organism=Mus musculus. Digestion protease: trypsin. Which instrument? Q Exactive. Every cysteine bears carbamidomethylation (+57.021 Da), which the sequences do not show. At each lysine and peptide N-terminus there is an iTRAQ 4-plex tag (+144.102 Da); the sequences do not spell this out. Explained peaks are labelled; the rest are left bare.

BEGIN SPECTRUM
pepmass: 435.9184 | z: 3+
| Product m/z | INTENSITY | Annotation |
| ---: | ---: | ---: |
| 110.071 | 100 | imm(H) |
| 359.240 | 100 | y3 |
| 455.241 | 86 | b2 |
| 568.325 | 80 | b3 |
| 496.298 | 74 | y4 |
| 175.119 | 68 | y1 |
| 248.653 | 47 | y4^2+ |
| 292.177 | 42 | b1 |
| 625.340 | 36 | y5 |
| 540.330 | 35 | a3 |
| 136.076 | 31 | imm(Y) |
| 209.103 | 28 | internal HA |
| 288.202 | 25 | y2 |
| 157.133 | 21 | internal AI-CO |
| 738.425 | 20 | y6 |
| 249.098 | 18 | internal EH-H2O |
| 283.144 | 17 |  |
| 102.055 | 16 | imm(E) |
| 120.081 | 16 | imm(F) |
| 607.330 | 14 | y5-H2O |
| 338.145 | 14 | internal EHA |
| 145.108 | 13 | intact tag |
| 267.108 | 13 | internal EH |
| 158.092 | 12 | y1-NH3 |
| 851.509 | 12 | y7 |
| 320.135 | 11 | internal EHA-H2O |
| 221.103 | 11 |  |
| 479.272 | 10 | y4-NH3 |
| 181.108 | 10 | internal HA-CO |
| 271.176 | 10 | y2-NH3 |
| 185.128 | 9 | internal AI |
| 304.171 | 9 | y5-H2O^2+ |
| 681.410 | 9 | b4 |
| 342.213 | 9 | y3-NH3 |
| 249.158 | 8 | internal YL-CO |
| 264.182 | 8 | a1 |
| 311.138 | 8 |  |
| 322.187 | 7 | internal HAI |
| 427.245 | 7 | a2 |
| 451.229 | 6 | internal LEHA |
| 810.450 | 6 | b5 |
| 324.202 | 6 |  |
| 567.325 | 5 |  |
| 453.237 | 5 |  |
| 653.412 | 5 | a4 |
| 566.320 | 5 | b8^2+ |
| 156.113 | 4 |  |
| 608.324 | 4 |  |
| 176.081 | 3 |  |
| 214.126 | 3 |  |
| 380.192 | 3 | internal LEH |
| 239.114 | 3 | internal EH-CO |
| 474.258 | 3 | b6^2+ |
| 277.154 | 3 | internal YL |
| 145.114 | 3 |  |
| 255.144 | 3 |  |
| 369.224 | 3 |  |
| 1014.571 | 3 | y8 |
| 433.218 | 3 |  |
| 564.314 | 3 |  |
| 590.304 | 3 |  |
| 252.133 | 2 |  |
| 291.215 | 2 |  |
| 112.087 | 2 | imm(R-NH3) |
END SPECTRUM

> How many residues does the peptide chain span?
A total of 9 residues.

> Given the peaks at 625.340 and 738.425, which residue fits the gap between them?
The residue matching the gap of 113.085 is leucine or isoleucine (L/I), residue mass 113.084.

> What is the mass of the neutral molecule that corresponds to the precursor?
The value is 1304.733 Da, the product of (m/z − 1.00728) and 3.

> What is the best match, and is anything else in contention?
FYLLEHAIR - 0.99